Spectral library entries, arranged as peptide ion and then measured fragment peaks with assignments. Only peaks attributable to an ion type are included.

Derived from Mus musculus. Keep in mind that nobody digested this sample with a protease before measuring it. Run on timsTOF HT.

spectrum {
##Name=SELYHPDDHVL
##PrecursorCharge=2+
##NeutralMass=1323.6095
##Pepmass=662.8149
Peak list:
- 465.172	29 int(HPDD)
- 547.733	100 b9++
- 564.239	20 int(PDDHV)
- 597.267	81 b10++
- 602.293	18 a5
- 630.291	47 b5
- 653.806	17 p-H2O++
- 695.341	88 y6
- 832.393	33 y7
- 957.390	18 b8
- 958.392	21 b8 isotope
- 1094.459	47 b9
}
Certainty: 98%

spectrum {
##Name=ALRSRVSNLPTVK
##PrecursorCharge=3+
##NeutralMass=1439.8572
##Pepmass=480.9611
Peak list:
- 442.757	17 b8++
- 444.286	2 y4
- 474.959	18 p-H2O+++
- 475.283	3 p-NH3+++
- 499.301	36 b9++
- 547.825	16 b10++
- 550.824	2 y10++
- 557.372	2 y5
- 567.339	3 b5-NH3
- 584.354	36 b5
- 589.345	38 b11-H2O++
- 598.350	100 b11++
- 620.360	10 y11-NH3++
- 638.881	5 b12-H2O++
- 647.883	55 b12++
- 676.903	7 y12-NH3++
- 753.438	3 b7-NH3
- 758.445	2 y7
- 867.489	6 b8-NH3
- 868.486	6 b8-NH3 isotope
- 980.557	3 b9-NH3
}
Certainty: 99%